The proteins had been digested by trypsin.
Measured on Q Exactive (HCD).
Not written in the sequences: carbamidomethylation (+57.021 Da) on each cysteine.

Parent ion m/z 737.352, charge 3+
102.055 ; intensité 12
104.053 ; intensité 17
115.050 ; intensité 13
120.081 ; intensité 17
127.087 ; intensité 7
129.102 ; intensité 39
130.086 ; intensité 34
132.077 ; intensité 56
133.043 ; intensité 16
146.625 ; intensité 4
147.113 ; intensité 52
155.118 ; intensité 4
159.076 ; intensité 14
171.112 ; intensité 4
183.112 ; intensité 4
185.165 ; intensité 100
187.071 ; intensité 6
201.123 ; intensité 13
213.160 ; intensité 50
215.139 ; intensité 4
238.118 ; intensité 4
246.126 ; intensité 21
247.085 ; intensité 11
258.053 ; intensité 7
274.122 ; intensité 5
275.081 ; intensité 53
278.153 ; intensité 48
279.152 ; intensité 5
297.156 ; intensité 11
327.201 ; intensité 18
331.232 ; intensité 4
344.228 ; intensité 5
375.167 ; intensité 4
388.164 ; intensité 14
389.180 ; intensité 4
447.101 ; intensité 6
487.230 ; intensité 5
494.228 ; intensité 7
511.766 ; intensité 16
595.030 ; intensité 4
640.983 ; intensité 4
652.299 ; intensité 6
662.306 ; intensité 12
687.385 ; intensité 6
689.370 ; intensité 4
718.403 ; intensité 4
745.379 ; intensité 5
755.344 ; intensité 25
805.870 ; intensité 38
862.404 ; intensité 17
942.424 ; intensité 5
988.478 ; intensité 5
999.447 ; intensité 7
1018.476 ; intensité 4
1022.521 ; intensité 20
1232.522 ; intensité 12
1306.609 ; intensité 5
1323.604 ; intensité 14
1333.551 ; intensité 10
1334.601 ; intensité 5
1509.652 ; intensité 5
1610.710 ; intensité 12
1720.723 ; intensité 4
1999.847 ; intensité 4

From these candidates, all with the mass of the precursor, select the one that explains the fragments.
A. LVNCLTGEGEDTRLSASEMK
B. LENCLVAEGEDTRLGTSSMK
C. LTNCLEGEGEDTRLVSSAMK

Answer: A (LVNCLTGEGEDTRLSASEMK). Matched b and y ion counts: 17 for A, 2 for B and 3 for C.

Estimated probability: 99%
Peak identities:
  147.113 y1+
  278.153 y2+
  494.228 y4+
  652.299 y6+
  1022.521 y9+
  511.766 y9++
  1323.604 y12+
  662.306 y12++
  755.344 y14++
  1610.710 y15+
  805.870 y15++
  862.404 y16++
  942.424 y17++
  999.447 y18++
  213.160 b2+
  327.201 b3+
  487.230 b4+
  129.102 y1-H2O+
  130.086 y1-NH3+
  389.180 y3-H2O+
  1306.609 y12-NH3+
  185.165 a2+
  159.076 internal TG
  183.112 internal LS-H2O
  187.071 internal GE
  201.123 internal LS
  215.139 internal LT
  246.126 internal CL-CO
  247.085 internal NC-CO
  274.122 internal CL
  275.081 internal NC
  375.167 internal CLT
  388.164 internal NCL
  102.055 immonium E
  104.053 immonium M
  133.043 immonium C(cam)